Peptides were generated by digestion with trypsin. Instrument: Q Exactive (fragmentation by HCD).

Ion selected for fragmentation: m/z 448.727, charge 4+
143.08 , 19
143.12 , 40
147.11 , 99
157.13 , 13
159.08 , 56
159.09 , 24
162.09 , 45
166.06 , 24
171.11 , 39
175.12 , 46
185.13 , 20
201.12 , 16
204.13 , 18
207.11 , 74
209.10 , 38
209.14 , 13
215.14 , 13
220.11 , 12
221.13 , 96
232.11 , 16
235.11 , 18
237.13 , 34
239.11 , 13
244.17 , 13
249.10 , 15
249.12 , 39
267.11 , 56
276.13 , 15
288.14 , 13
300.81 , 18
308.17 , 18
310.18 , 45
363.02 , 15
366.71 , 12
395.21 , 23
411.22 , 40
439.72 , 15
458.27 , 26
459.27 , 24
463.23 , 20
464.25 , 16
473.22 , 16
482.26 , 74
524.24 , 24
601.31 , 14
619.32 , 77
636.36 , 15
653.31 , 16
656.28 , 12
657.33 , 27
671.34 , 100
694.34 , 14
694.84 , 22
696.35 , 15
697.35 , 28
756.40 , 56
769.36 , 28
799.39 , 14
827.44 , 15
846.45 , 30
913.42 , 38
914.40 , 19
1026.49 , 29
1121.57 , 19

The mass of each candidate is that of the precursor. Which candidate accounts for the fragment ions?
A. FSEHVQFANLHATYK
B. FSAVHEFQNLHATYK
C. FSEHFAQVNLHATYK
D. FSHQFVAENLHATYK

B = FSAVHEFQNLHATYK. b and y ions matched: 9 for A, 12 for B, 9 for C and 9 for D.

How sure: confident, 99%
Assignments: y1 = 147.11, y5 = 619.32, y5³⁺ = 207.11, y4 = 482.26, y2 = 310.18, y3 = 411.22, y7 = 846.45, internal SAVH = 395.21, y11²⁺ iso1 = 694.84, y11³⁺ = 463.23, y9 = 1121.57, b2 = 235.11, internal AVH = 308.17, y4-H2O = 464.25, internal HATY = 473.22, b6-H2O = 653.31, y11²⁺ = 694.34, y5-H2O = 601.31, b3-H2O = 288.14, y6²⁺ = 366.71